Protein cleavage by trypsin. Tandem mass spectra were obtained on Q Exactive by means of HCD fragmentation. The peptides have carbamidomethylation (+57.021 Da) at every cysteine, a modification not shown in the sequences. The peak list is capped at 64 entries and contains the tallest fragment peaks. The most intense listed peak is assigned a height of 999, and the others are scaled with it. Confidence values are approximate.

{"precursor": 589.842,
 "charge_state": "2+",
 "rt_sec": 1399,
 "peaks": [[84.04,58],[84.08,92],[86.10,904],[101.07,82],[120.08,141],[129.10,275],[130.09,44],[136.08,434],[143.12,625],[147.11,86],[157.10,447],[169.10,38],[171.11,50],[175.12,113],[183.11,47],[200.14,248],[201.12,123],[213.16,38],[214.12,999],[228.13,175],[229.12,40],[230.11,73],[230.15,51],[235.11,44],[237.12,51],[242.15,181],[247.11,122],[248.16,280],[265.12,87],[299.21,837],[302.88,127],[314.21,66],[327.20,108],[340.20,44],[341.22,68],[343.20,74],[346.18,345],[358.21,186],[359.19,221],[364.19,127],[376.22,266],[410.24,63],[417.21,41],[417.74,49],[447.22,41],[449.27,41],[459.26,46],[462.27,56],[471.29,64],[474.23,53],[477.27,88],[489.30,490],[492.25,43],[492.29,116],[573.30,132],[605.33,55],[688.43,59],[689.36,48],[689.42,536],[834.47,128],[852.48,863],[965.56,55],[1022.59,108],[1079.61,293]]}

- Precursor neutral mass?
  (m/z − 1.00728) × 2 = 1177.669 Da.

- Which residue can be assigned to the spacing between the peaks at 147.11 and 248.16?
  Measured gap 101.05 versus residue mass 101.05: a match to threonine (T).

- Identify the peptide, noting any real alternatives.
  VGGIYTVLQTK
ID confidence: secure, 99%
Competing matches: nothing close

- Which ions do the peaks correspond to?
  y1+ 147.11, y2+ 248.16, y3+ 376.22, y4+ 489.30, y6+ 689.42, y7+ 852.48, y8+ 965.56, y9+ 1022.59, y10+ 1079.61, b2+ 157.10, b3+ 214.12, b4+ 327.20, y1-NH3+ 130.09, y2-H2O+ 230.15, y3-H2O+ 358.21, y3-NH3+ 359.19, y4-H2O+ 471.29, y7-H2O+ 834.47, y7-H2O++ 417.74, b6-H2O+ 573.30, a2+ 129.10, a4+ 299.21, GI-CO internal 143.12, GI internal 171.11, TV-H2O internal 183.11, TV internal 201.12, VL internal 213.16, GGI internal 228.13, QT internal 230.11, YT-CO internal 237.12, LQ internal 242.15, YT-H2O internal 247.11, YT internal 265.12, TVL internal 314.21, VLQ internal 341.22, LQT internal 343.20, YTV-H2O internal 346.18, YTV internal 364.19, IYTV internal 477.27, immonium Q-NH3 84.04, immonium K-NH3 84.08, immonium L/I 86.10, immonium Q 101.07, immonium Y 136.08

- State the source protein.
  Glycogen [starch] synthase, muscle (Gys1, Q9Z1E4), residues 40 to 50.